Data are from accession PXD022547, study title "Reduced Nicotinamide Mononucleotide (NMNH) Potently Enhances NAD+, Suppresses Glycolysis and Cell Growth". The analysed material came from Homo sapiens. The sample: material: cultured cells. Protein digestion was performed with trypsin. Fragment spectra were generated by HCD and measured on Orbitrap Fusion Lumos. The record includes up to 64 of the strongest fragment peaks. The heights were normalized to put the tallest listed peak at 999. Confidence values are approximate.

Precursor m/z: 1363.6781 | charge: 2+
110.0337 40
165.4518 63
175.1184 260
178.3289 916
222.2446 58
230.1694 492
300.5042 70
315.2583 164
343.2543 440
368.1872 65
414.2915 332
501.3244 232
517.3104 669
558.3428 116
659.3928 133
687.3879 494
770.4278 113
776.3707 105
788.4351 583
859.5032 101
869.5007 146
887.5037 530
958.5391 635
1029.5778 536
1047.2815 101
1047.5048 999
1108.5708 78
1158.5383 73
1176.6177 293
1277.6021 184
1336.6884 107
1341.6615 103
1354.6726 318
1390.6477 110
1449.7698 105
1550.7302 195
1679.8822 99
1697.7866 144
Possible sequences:
- (tmt)-LASGETVAAFC(cam)LTEPSSGSDAASIR, 99%
Formula: C112[13C]4H189N30[15N]O42S | Calculated mass: 2725.3432 Da | Precursor mass error: -0.6 ppm | Matched intensity: 79% | Backbone bonds with an ion: 15 of 24 | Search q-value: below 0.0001 | From protein: Very long-chain specific acyl-CoA dehydrogenase, mitochondrial (ACADVL, P49748) | Protein positions: 205-229 | Residues whose order the peaks leave open: T13-E14, P15-D20, A21-I24
Matched peaks: y1 175.1184, y5 517.3104, y11 1047.5048, y13 1277.6021, y15 1550.7302, y16 1697.7866, b1 343.2543, b2 414.2915, b3 501.3244, b4 558.3428, b5 687.3879, b6 788.4351, b7 887.5037, b8 958.5391, b9 1029.5778, b11 1336.6884, b12 1449.7698, y12-H2O 1158.5383, b6-H2O 770.4278, b7-H2O 869.5007, a1 315.2583, a5 659.3928, a7 859.5032, precursor-H2O(2+) 1354.6726, tag ion 230.1694